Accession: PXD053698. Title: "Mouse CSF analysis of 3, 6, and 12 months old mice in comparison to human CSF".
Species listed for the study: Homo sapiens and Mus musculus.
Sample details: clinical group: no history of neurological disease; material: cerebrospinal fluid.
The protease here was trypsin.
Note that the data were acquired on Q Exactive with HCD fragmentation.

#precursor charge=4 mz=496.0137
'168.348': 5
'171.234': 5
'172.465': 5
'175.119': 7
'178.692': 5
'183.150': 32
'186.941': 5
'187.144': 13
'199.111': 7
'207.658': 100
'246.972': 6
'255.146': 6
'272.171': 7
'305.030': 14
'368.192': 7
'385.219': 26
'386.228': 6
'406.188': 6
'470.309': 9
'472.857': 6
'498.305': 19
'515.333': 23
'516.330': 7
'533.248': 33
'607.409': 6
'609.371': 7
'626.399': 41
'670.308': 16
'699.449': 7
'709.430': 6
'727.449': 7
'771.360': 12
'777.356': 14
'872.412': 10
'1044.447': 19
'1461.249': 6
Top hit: RVELKTPLGDTTHTC[+57.0215]PR (secure)
Modified residues: carbamidomethylation on C15 | Molecular formula: C83H141N27O27S | Calculated monoisotopic mass: 1980.0211 Da | Precursor mass error: +2.3 ppm | Intensity explained: 47% | Bond coverage: 11 of 16 | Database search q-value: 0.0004
Annotation: 175.12 is y1, 272.17 is y2, 533.25 is y4, 670.31 is y5, 771.36 is y6, 872.41 is y7, 1044.45 is y9, 385.22 is b3, 498.31 is b4, 626.40 is b5, 727.45 is b6, 255.15 is y2-NH3, 368.19 is b3-NH3, 609.37 is b5-NH3, 709.43 is b6-H2O, 470.31 is a4, 699.45 is a6